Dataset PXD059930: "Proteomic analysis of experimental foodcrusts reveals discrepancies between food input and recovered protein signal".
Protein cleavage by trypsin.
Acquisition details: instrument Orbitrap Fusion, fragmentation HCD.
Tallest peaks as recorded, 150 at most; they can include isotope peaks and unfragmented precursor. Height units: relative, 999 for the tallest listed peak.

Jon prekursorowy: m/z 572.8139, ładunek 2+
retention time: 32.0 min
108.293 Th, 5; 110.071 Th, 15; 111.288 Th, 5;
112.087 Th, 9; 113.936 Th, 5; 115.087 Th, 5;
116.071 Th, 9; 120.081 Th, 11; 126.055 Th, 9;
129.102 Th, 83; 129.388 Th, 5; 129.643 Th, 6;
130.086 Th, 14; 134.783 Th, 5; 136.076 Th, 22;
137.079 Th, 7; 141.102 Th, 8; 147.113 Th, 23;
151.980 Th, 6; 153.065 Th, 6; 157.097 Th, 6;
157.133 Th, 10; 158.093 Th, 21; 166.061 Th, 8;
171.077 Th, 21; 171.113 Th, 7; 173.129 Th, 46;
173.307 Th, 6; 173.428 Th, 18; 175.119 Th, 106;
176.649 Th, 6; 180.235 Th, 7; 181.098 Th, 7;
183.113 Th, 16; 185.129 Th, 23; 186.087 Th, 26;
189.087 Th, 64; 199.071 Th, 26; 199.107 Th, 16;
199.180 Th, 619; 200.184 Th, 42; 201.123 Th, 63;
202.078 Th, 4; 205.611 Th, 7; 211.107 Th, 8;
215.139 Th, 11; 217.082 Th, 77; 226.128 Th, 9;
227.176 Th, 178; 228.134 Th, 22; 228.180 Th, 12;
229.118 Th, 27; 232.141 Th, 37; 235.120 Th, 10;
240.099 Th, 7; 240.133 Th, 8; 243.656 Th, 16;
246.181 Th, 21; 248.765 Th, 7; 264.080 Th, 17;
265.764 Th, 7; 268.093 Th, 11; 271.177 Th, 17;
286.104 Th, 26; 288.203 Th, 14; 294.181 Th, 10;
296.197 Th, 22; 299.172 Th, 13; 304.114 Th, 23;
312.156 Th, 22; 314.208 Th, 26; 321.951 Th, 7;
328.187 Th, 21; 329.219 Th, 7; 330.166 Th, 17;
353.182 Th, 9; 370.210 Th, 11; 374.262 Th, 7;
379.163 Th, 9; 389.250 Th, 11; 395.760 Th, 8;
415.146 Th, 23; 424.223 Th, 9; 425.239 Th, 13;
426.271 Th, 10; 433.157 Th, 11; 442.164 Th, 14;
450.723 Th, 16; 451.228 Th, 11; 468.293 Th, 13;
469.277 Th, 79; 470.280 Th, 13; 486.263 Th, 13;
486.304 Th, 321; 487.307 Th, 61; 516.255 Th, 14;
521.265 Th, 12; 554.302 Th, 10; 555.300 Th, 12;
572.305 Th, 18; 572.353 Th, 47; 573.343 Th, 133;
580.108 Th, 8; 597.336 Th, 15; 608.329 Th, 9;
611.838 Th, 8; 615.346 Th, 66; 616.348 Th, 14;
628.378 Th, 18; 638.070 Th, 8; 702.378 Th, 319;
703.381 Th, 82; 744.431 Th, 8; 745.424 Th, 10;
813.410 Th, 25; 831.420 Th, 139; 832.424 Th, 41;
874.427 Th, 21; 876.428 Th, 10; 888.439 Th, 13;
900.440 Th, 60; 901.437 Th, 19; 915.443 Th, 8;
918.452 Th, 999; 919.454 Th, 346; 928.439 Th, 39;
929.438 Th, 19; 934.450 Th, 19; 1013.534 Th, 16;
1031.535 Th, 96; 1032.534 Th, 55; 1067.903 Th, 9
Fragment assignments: 175.12 is y1, 288.20 is y2, 389.25 is y3, 486.30 is y4, 615.35 is y5, 702.38 is y6, 831.42 is y7, 918.45 is y8, 1031.54 is y9, 227.18 is b2, 314.21 is b3, 158.09 is y1-NH3, 271.18 is y2-NH3, 468.29 is y4-H2O, 469.28 is y4-NH3, 597.34 is y5-H2O, 299.17 is y5-H2O²⁺, 813.41 is y7-H2O, 900.44 is y8-H2O, 450.72 is y8-H2O²⁺, 1013.53 is y9-H2O, 296.20 is b3-H2O, 425.24 is b4-H2O, 199.18 is a2, 171.11 is internal PT-CO, 173.13 is internal LS-CO, 181.10 is internal PT-H2O, 183.11 is internal LS-H2O, 189.09 is internal SE-CO, 199.07 is internal SE-H2O, 199.11 is internal PT, 201.12 is internal LS, 215.14 is internal TL, 217.08 is internal SE, 286.10 is internal SES-H2O, 304.11 is internal SES, 312.16 is internal LSE-H2O, 330.17 is internal LSE, 433.16 is internal SESE, 112.09 is immonium R-NH3, 200.18 is a2 iso1, 228.18 is b2 iso1, 451.23 is y8-H2O²⁺ iso1, 470.28 is y4-NH3 iso1, 487.31 is y4 iso1, 616.35 is y5 iso1, 703.38 is y6 iso1, 832.42 is y7 iso1, 901.44 is y8-H2O iso1, 919.45 is y8 iso1, 1032.53 is y9 iso1
Ranked matches:
#1 LLSESEPTLR, 99%
Modifications: none; Molecular formula: C49H85N13O18; Calculated monoisotopic mass: 1143.6136 Da; Bonds covered: 9 of 9; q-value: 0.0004; From protein: Fumarylacetoacetase (BVRB_8g185200, A0A0J8EMK8); Location: 92-101; Species: Beta vulgaris; Measured neutral mass: 1143.613 Da